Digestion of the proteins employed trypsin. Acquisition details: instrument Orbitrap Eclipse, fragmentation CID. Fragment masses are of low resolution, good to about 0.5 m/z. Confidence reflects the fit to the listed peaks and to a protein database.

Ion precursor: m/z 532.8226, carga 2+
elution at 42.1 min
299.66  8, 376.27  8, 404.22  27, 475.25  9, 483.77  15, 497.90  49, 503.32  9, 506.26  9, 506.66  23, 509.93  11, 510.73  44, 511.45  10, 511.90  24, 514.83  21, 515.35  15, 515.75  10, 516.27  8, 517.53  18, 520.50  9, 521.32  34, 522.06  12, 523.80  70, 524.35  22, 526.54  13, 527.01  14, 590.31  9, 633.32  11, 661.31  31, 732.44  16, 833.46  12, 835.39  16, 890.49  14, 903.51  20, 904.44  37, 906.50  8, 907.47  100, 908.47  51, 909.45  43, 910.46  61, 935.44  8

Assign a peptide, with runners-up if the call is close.
1. [TMTpro]-VAGTVTGR	90%

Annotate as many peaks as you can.
590.31 [y6], 661.31 [y7], 404.22 [b1], 475.25 [b2], 633.32 [b4], 732.44 [b5], 833.46 [b6], 890.49 [b7], 376.27 [a1], 515.35 [y5-H2O or b3-NH3], 523.80 [precursor-H2O²⁺]

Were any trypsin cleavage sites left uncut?
None present.

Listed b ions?
b1, b2, b4, b5, b6 and b7.